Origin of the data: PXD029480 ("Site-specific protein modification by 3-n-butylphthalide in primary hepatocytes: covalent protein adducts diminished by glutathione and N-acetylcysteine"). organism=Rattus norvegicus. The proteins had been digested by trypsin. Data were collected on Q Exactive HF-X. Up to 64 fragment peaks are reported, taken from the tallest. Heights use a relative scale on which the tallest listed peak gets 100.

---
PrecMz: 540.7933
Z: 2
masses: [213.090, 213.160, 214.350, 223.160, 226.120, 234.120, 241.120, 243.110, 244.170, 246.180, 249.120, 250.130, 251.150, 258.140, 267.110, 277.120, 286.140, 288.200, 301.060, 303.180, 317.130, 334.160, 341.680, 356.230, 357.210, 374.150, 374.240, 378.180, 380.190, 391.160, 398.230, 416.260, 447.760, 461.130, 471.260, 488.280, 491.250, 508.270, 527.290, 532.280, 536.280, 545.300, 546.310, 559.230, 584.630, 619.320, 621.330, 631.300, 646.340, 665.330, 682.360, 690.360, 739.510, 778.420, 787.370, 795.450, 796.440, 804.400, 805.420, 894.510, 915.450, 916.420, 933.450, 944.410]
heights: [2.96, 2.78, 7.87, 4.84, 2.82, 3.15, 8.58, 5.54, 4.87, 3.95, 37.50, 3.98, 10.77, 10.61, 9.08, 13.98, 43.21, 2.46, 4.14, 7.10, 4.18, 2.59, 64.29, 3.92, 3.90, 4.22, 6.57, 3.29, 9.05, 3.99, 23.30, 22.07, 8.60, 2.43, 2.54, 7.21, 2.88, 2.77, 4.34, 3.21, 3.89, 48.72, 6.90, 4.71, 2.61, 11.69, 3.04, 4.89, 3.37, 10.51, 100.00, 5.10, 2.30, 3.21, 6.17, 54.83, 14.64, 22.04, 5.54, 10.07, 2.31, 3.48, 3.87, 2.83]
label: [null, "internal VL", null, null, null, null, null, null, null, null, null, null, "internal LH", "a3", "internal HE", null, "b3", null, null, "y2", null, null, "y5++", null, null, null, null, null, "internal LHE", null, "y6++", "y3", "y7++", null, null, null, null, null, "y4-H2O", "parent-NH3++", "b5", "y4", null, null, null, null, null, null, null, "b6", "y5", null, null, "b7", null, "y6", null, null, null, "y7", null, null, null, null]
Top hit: DAVLHEIQR
Confidence in the match: 0.75
Lower-ranked matches: DAVIHEIQR (0.20)
Leucine and isoleucine cannot be told apart here.
Observed mass: 1079.572 Da